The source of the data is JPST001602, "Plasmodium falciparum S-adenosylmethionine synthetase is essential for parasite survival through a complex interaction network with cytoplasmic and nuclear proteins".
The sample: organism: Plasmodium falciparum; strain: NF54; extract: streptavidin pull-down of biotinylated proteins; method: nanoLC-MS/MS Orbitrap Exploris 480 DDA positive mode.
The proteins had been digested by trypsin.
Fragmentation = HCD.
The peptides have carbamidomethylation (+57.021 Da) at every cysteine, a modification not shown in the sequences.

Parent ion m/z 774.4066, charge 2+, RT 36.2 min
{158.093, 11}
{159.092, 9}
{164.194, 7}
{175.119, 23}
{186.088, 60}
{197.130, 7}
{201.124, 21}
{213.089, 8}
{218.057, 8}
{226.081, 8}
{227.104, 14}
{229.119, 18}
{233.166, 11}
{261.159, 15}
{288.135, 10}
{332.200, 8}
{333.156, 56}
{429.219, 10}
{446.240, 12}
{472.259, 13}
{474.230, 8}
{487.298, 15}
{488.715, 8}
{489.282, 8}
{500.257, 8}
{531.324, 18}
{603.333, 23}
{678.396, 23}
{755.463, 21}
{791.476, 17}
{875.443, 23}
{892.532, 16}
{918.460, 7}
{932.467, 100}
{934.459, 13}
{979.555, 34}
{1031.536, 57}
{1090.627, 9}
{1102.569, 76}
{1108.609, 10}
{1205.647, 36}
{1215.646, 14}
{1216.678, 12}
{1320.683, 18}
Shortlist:
1. ANFLAVGCLDNVVR	99%
Mods: only the fixed ones; Formula: C67H110N20O20S; Precursor error: +3.9 ppm; Explained intensity: 60%; Bonds covered: 8 of 13; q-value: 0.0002; Order not shown by the fragments: A1-N2, C8-D10, N11-V13
Fragment annotation: 158.093 a2+; 175.119 y1+; 186.088 b2+; 201.124 internal LD-CO; 229.119 internal LD; 233.166 internal FL-CO; 261.159 internal FL; 332.200 internal FLA; 333.156 b3+; 429.219 b4-NH3+; 446.240 b4+; 487.298 y4+; 500.257 b5-NH3+; 875.443 y7+; 932.467 y8+; 1031.536 y9+; 1102.569 y10+; 1215.646 y11+